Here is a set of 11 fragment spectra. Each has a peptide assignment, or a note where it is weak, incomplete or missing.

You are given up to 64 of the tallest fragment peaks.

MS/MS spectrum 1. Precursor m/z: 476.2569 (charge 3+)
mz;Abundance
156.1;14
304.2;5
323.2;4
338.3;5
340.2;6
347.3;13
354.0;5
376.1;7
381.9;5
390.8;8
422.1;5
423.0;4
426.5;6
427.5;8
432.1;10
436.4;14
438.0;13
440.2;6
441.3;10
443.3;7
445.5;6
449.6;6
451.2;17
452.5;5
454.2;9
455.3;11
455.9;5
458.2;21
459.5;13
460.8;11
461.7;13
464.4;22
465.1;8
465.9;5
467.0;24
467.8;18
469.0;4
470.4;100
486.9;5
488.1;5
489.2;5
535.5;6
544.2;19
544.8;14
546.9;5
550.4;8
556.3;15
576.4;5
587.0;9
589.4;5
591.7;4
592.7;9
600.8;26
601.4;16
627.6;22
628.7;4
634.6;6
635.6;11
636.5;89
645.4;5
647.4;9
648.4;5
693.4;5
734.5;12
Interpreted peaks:
y1: 156.1
y3: 340.2
y4: 455.3
y5: 556.3
y6: 693.4
y6(2+): 347.3
y7(2+): 390.8
b2: 489.2
b3: 576.4
b4: 647.4
b5: 734.5
b6(2+): 436.4
b7(2+): 486.9
b8(2+): 544.2
b9(2+): 600.8
b10(2+): 636.5
b6-18(2+): 427.5
b4 iso1: 648.4
Putative peptide: (+304.21)-ALSASHTDLAH
P(correct): 0.99
Next best: none close

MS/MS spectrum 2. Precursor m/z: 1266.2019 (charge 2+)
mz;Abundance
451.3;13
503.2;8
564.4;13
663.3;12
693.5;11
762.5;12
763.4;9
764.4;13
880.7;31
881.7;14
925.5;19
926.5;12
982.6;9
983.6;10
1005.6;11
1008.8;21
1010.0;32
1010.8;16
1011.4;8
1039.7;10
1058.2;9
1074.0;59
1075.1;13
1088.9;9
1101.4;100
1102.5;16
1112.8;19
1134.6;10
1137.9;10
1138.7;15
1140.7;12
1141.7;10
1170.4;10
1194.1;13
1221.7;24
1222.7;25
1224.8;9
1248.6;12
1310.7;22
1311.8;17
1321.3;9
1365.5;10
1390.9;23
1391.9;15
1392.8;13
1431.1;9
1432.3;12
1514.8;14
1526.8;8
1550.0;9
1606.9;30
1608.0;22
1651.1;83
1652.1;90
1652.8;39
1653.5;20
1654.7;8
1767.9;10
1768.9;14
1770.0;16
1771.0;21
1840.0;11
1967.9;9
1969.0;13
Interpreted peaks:
y1: 451.3
y2: 564.4
y3: 693.5
y4: 764.4
y6: 1005.6
y7: 1134.6
y8: 1221.7
y10: 1391.9
y12: 1550.0
y13: 1606.9
y14: 1770.0
b2: 503.2
b3: 663.3
b4: 762.5
b5: 925.5
b6: 982.6
b7: 1039.7
b8: 1140.7
b10: 1310.7
b12: 1526.8
b14: 1767.9
b16: 1967.9
b5 iso1: 926.5
b8 iso1: 1141.7
b10 iso1: 1311.8
y10 iso1: 1392.8
y13 iso1: 1608.0
y14 iso1: 1771.0
b16 iso1: 1969.0
Putative peptide: (+304.21)-VVC(+57.02)VYGGTGISEQIAELK(+304.21)
P(correct): 0.99
Next best: none close

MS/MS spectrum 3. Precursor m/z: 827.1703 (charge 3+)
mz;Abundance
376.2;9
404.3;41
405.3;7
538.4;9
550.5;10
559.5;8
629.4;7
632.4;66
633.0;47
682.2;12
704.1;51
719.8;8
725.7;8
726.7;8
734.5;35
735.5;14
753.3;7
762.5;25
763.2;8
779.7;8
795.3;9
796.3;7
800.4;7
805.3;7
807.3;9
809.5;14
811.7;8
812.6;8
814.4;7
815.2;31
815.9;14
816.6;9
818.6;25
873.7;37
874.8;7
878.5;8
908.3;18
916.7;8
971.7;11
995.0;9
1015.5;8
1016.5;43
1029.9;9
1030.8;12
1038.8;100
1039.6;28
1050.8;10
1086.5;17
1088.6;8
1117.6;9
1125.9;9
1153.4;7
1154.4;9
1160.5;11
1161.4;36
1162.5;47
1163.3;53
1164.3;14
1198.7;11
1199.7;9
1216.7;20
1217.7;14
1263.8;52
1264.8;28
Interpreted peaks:
y2: 538.4
y4: 734.5
y6: 1263.8
y6(2+): 632.4
y7(2+): 682.2
y8(2+): 725.7
y14(2+): 1038.8
b1: 404.3
b3: 629.4
b6: 916.7
b8: 1117.6
b8(2+): 559.5
b9: 1216.7
b11(2+): 873.7
b13(2+): 971.7
b8-18(2+): 550.5
b9-18: 1198.7
a1: 376.2
b1 iso1: 405.3
y4 iso1: 735.5
b9-18 iso1: 1199.7
b9 iso1: 1217.7
y6 iso1: 1264.8
Putative peptide: (+304.21)-VPQSVTNSVPK(+304.21)PVSK(+304.21)
P(correct): 0.99
Next best: none close

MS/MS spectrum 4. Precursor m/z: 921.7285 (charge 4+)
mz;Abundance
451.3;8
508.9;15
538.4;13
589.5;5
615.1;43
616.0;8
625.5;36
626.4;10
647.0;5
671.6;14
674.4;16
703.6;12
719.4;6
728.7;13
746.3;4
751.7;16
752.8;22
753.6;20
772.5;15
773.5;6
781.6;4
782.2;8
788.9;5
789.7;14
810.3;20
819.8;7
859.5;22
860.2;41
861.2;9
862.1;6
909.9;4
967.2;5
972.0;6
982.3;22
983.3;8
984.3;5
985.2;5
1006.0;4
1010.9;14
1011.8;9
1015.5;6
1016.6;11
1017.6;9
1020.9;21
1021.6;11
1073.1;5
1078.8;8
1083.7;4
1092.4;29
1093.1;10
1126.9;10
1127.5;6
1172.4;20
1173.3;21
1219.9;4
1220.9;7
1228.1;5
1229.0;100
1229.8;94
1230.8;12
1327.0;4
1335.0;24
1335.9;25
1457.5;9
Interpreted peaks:
y1: 451.3
y2: 538.4
y3: 625.5
y4: 772.5
y6: 1016.6
y6(2+): 508.9
y8(2+): 615.1
y9(2+): 671.6
y10(2+): 751.7
b8(2+): 647.0
b9(2+): 703.6
b11(2+): 810.3
b12(2+): 859.5
b14(2+): 982.3
b15(2+): 1010.9
b16(2+): 1092.4
b17(2+): 1172.4
b20(2+): 1335.0
b18(2+) or y8: 1229.0
y3 iso1: 626.4
y4 iso1: 773.5
y6 iso1: 1017.6
Putative peptide: (+304.21)-VFHYVLDNLVNVMNGYC(+57.02)LPDPFFSSK(+304.21)
P(correct): 0.99
Next best: none close

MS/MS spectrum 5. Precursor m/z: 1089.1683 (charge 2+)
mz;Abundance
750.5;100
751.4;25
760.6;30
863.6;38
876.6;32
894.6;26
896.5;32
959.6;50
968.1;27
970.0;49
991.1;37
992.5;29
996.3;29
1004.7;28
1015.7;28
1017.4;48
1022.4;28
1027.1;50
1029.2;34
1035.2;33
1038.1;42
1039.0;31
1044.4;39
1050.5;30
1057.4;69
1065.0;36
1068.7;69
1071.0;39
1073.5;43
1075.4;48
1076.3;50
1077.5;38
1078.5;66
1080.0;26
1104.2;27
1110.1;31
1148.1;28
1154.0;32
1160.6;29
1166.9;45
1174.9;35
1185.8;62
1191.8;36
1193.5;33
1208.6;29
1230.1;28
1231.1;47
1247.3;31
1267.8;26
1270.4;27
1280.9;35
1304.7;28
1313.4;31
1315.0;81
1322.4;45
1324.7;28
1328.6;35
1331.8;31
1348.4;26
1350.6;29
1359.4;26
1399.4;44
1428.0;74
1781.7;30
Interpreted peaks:
y4: 750.5
y5: 863.6
y6: 992.5
b5: 760.6
b7: 959.6
b9: 1185.8
b11: 1428.0
precursor-18(2+): 1080.0
y4 iso1: 751.4
Putative peptide: (+304.21)-VGVTVQALLELPTTK(+304.21)
P(correct): 0.90
Next best: none close

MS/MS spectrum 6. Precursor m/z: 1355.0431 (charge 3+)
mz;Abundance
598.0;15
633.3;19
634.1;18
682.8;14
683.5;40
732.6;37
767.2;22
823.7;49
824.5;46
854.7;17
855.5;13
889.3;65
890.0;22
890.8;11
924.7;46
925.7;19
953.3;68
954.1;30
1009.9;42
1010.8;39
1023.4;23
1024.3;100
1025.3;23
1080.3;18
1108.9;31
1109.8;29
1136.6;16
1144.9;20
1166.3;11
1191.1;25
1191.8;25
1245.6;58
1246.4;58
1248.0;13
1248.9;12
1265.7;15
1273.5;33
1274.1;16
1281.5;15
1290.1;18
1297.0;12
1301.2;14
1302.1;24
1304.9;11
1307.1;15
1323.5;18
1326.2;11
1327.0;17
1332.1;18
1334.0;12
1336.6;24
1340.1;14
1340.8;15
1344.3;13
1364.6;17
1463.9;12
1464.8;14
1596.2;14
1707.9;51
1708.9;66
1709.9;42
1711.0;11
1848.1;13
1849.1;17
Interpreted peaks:
y13: 1707.9
y13(2+): 854.7
y16(2+): 1023.4
y17(2+): 1080.3
y18(2+): 1108.9
y22(2+): 1301.2
b9: 1265.7
b10: 1364.6
b11(2+): 732.6
b15: 1848.1
b15(2+): 924.7
b16(2+): 953.3
b17(2+): 1009.9
y11-17: 1464.8
y20-18(2+): 1191.8
a10: 1336.6
y3-18 or b9(2+): 633.3
b11 or y11-18: 1463.9
b15 iso1: 1849.1
Putative peptide: (+304.21)-DLDQASMEAVVSLLAGLPLQPEEGDGVELMEAK(+304.21)
P(correct): 0.90
Next best: none close

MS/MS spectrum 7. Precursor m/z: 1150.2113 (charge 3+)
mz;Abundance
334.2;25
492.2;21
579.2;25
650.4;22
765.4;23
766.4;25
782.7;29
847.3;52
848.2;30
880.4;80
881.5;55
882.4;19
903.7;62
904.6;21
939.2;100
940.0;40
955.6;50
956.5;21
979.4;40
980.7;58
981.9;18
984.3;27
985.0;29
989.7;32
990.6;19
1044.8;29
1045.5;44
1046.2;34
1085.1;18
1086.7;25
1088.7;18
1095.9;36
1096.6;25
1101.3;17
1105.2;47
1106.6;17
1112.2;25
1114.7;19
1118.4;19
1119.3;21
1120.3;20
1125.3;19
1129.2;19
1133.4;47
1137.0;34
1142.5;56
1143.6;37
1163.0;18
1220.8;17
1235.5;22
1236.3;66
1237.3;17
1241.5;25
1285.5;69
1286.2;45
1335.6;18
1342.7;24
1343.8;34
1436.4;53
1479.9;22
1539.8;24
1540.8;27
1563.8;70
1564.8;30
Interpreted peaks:
y3: 492.2
y4: 579.2
y5: 650.4
y6: 765.4
y7: 880.4
y8: 979.4
y9: 1142.5
y10: 1241.5
b10: 1335.6
b12: 1563.8
b14(2+): 903.7
b15(2+): 939.2
b16(2+): 989.7
b20(2+): 1235.5
b21(2+): 1285.5
b16-18(2+): 980.7
a1: 334.2
y11 or b22(2+): 1342.7
y7 iso1: 881.5
y9 iso1: 1143.6
b12 iso1: 1564.8
Putative peptide: (+304.21)-GSQDGVTWEAEVELATETVYVDDASWMR
P(correct): 0.90
Next best: none close

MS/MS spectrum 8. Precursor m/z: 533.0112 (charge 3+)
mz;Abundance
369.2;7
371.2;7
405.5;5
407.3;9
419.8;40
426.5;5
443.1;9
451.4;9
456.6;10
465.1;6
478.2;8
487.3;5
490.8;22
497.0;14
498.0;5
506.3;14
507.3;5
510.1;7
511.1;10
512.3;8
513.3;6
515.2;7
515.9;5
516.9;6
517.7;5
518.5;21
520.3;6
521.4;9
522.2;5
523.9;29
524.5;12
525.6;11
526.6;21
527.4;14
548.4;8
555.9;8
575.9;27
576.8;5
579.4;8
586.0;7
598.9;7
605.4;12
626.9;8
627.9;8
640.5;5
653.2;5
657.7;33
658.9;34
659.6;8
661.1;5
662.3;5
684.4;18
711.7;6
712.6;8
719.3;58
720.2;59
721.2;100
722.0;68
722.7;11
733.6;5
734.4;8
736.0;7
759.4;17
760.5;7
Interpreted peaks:
y1: 451.4
y3: 605.4
y5: 759.4
b2(2+): 419.8
b4(2+): 497.0
precursor-18(3+): 527.4
y5 iso1: 760.5
Putative peptide: (+304.21)-K(+304.21)TPGPGK(+304.21)
P(correct): 0.90
Next best: none close

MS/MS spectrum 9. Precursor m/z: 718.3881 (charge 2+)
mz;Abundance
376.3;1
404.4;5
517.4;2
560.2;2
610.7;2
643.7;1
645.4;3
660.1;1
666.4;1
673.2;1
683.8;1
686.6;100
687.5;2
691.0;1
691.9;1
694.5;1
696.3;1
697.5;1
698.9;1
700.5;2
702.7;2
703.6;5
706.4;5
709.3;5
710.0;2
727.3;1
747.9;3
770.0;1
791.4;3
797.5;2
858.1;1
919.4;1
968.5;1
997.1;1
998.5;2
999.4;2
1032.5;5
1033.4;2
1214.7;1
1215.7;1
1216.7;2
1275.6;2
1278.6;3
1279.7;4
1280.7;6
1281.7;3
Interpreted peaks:
y7: 791.4
y9: 1032.5
b1: 404.4
b3: 645.4
precursor-18(2+): 709.3
y9 iso1: 1033.4
Putative peptide: (+304.21)-VIQPMGM(+15.99)SPR
P(correct): 0.55
Next best: (+304.21)-VIQPM(+15.99)GMSPR 0.35
Too few site-determining ions to place the modification firmly.

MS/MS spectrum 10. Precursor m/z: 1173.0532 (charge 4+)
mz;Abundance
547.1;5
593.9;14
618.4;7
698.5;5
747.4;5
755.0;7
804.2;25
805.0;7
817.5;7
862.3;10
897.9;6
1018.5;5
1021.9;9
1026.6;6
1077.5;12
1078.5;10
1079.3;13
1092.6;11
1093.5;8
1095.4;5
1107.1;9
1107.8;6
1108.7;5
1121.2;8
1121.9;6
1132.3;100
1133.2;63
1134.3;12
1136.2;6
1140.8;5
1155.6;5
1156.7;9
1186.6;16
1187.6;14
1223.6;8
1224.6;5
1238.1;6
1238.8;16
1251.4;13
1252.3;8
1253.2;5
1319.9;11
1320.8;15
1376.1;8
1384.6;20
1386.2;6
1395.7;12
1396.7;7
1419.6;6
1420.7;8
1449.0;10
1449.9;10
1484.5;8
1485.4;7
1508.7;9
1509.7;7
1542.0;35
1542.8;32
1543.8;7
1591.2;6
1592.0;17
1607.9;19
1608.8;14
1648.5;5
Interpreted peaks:
y10: 1018.5
y12: 1186.6
y12(2+): 593.9
y21(2+): 1132.3
y23(2+): 1238.1
y24(2+): 1319.9
y25(2+): 1384.6
y26(2+): 1449.0
y27(2+): 1484.5
y28(2+): 1542.0
y29(2+): 1591.2
b3: 618.4
b4: 747.4
b7: 1092.6
b8: 1223.6
b10: 1395.7
b11: 1508.7
b12: 1607.9
b5 or b13(2+): 862.3
b7 iso1: 1093.5
y12 iso1: 1187.6
b8 iso1: 1224.6
b10 iso1: 1396.7
b11 iso1: 1509.7
b12 iso1: 1608.8
Putative peptide: (+304.21)-SLLEDDDMGDLVDAEEYLVPQQGFFC(+57.02)PDPAPGAGGMVHHR
P(correct): 0.90
Next best: none close

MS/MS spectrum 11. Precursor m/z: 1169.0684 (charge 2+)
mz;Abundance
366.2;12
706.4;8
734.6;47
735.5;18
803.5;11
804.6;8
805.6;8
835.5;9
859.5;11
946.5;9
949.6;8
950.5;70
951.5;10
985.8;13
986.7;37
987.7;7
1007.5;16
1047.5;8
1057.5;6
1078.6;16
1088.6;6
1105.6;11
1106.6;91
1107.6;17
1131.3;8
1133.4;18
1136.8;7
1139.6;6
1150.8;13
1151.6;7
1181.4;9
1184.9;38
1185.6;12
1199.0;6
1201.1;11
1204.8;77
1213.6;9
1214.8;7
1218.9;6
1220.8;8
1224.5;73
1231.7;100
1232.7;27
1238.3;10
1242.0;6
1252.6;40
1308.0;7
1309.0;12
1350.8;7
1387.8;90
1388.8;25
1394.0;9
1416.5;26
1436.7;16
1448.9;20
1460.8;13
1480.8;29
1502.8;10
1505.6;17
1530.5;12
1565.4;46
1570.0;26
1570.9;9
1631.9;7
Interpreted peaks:
y7: 859.5
y8: 946.5
y9: 1047.5
y11: 1231.7
y13: 1387.8
y14: 1502.8
y15: 1631.9
b4: 706.4
b5: 835.5
b6: 950.5
b7: 1007.5
b8: 1106.6
y11-18: 1213.6
b8-18: 1088.6
b9-18: 1185.6
b12-18: 1460.8
a8: 1078.6
b6 iso1: 951.5
b8 iso1: 1107.6
y11-18 iso1: 1214.8
y11 iso1: 1232.7
y13 iso1: 1388.8
Putative peptide: (+304.21)-GNTEEDGVPSTSPMEVLDR
P(correct): 0.90
Next best: none close

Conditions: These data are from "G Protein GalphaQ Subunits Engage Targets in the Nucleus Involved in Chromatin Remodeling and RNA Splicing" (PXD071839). Species: Homo sapiens. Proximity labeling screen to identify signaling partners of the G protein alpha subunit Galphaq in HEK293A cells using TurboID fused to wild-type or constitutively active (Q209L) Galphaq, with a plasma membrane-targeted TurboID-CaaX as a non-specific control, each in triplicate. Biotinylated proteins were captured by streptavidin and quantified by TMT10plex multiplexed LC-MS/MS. Experimental condition: strain: HEK293A; material: cells; extract: streptavidin pulldown of biotinylated proteins; multiplexed conditions: Galphaq(Q209L)-TurboID, Galphaq(wild type)-TurboID, TurboID-CaaX control. Protein cleavage by trypsin. The fragmentation method was CID, and the measurements were made on Orbitrap Fusion. Expect fragment mass errors of up to 0.5 m/z.